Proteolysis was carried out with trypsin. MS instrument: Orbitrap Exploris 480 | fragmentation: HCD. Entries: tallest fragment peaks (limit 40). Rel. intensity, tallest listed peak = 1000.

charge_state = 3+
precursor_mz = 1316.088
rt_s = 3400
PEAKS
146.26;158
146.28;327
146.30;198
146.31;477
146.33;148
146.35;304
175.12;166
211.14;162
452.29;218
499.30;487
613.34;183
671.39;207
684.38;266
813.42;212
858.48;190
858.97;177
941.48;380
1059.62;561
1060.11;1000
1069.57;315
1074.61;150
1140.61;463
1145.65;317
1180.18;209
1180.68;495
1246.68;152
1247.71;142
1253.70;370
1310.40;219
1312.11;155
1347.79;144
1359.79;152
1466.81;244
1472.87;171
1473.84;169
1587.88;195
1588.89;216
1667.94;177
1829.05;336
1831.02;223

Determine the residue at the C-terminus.
Arginine, i.e. R.

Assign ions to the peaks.
y1+ (175.12), int. LP (211.14), int. PLLQ (452.29), y4+ (499.30), y5+ (613.34), b12-H2O++ (671.39), y6+ (684.38), y7+ (813.42), b16++ (858.48), y8+ (941.48), y19++ (1059.62), y9+ (1069.57), b9+ (1074.61), y10+ (1140.61), b10+ (1145.65), y22++ (1180.18), y22++ M+1 (1180.68), b11+ (1246.68), y11+ (1253.70), precursor-NH3+++ (1310.40), b12+ (1359.79), y13+ (1466.81), b13+ (1472.87), b14+ (1587.88), b14+ M+1 (1588.89), b17+ (1829.05)

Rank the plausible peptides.
ALMIFTRQLATLIDAGLPLLQSLNVLAKQEANPNLR
Confidence: 99%
Next best: nothing close